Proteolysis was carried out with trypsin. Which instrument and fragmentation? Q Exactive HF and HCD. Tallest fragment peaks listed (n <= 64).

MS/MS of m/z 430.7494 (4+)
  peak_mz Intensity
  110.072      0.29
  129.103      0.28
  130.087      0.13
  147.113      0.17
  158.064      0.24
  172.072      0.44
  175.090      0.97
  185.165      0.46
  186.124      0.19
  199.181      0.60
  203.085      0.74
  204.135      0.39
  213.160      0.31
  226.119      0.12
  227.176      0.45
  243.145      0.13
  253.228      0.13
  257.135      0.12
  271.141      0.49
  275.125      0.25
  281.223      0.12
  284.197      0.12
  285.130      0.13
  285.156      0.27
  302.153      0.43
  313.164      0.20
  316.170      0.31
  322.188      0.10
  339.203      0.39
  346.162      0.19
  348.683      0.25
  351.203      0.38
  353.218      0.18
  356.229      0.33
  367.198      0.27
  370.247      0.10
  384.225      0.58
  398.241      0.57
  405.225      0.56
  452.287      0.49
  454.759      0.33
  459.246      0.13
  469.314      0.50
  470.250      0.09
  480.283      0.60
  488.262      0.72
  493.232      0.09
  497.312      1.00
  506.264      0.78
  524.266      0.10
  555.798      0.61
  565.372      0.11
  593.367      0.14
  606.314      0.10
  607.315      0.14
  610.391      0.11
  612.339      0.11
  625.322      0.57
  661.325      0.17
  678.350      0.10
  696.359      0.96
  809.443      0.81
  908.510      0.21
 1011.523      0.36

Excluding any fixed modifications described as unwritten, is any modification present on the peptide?
No reportable modification.

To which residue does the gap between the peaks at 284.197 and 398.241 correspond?
gap=114.044; residue=asparagine (N); residue mass=114.043

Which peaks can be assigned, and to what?
y(1) +K (147.113), y(2) +G (204.135), y(3) +F (351.203), y(4) +H (488.262), y(5) +H (625.322), y(5)++ (313.164), y(6) +A (696.359), y(6)++ (348.683), y(7) +L (809.443), y(7)++ (405.225), y(8) +V (908.510), y(8)++ (454.759), y(9) +C (1011.523), y(9)++ (506.264), y(10)++ +V (555.798), y(11)++ +L (612.339), b(2) +LL (227.176), b(3) +G (284.197), b(4) +N (398.241), b(5) +V (497.312), b(6) +L (610.391), y(1)-H2O (129.103), y(1)-NH3 (130.087), y(2)-H2O (186.124), y(4)-H2O (470.250), b(5)-NH3 (480.283), b(6)-NH3 (593.367), a(2) (199.181), a(4) (370.247), a(5) (469.314), int. GN (172.072), int. VC-CO (175.090), int. VL-CO (185.165), int. VC (203.085), int. VL (213.160), int. GNV (271.141), int. HH (275.125), int. LGN (285.156), int. VCV (302.153), int. LVC (316.170), int. LAH (322.188), int. AHH (346.162), int. LGNV (384.225), int. LAHH (459.246), int. AHHF (493.232), H immonium (110.072)

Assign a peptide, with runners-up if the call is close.
LLGNVLVCVLAHHFGK, probability 99%

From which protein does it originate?
Hemoglobin subunit beta (HBB, P68871), residues 106 to 121.

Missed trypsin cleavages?
None.